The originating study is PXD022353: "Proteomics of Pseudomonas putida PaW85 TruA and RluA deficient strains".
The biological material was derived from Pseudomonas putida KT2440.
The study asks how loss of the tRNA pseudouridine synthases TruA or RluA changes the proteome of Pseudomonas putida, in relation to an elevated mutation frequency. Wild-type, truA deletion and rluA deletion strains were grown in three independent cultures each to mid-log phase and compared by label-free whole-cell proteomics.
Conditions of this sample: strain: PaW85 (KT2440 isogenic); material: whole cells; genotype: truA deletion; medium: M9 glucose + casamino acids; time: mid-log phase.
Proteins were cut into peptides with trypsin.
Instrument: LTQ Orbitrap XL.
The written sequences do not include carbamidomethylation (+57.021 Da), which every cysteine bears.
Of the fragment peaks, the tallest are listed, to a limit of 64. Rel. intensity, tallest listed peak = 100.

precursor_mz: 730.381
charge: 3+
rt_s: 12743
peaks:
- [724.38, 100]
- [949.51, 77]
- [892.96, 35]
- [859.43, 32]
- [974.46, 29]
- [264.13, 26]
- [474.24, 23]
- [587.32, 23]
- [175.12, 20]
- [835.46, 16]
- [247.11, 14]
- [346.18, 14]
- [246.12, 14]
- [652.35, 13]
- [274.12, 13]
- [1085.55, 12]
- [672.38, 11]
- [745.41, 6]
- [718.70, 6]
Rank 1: QYLDLVRDVIDNGTLQGNR
Confidence: 0.99
Calculated monoisotopic mass: 2188.1236 Da | Intensity explained: 87% | Backbone bonds with an ion: 9 of 18 | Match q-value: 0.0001 | Source protein: Thymidylate synthase (thyA, Q88CN9) | Organism: Pseudomonas putida | Neutral mass: 2188.121 Da
Peak labels: [(724.38, "precursor-H2O+++"), (949.51, "y17++"), (892.96, "y16++"), (859.43, "y8"), (974.46, "y9"), (264.13, "a2"), (474.24, "y4"), (587.32, "y5"), (175.12, "y1"), (835.46, "y15++"), (346.18, "y3"), (274.12, "b2-H2O"), (1085.55, "b9-NH3")]